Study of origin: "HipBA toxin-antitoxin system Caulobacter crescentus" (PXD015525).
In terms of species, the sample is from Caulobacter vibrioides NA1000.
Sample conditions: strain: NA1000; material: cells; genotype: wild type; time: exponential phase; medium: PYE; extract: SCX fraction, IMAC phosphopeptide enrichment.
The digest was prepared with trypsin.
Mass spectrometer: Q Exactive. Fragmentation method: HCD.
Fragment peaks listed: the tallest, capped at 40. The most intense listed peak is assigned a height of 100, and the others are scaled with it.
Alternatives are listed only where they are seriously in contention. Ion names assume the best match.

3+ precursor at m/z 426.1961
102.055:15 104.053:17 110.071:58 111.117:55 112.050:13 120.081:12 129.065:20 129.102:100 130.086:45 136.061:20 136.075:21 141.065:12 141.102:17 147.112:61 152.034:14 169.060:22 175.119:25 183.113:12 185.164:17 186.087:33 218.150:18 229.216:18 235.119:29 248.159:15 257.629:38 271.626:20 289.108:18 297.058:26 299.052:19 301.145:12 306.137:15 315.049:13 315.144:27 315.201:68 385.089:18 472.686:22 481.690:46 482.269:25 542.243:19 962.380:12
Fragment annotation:
* 104.053 = imm(M)
* 110.071 = imm(H)
* 129.102 = y1-H2O+
* 130.086 = y1-NH3+
* 136.075 = imm(Y)
* 147.112 = y1+
* 218.150 = y2+
* 271.626 = b4++
* 306.137 = b5-H2O++
* 315.144 = b5++
* 315.201 = y3+
* 472.686 = b8-H2O++
* 481.690 = b8++
* 542.243 = b4+
* 962.380 = b8+
Proposed peptide: [Formyl]-YRGHSMSDPAK (medium, 65%); or another sequence or form (very low, 35%)